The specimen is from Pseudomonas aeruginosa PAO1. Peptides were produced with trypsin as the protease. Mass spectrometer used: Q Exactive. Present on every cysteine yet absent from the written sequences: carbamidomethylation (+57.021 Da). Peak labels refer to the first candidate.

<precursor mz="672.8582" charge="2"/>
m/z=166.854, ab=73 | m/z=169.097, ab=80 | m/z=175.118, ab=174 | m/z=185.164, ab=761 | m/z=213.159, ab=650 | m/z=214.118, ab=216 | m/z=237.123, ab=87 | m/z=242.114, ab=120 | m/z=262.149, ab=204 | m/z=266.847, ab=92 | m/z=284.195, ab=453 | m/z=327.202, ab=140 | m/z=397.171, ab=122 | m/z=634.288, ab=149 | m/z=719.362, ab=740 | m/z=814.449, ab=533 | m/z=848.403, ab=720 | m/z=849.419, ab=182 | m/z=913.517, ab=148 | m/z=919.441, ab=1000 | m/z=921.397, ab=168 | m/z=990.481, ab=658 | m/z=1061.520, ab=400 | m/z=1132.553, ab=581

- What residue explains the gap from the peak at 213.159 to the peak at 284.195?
  The gap is 71.036, which matches alanine (A), residue mass 71.037.

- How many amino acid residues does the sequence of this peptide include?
  14 residues.

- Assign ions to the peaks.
  y1 175.118, y2 262.149, y7 719.362, y8 848.403, y9 919.441, y10 990.481, y11 1061.520, y12 1132.553, b2 213.159, b3 284.195, a2 185.164, int(AAA) 214.118

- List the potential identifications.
  LVAAAAEGGTLESR
Match probability: 99%
Could also be: none found

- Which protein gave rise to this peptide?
  DUF4349 domain-containing protein (PA3483, Q9HYC6), residues 106 to 119.

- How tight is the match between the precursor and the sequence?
  Since the calculated m/z is 672.8595, the error works out to -2.0 ppm.

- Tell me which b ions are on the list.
  b2 and b3.

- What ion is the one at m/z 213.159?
  mz=213.159; ion=b2; description=the first 2 residues (LV), charge 1+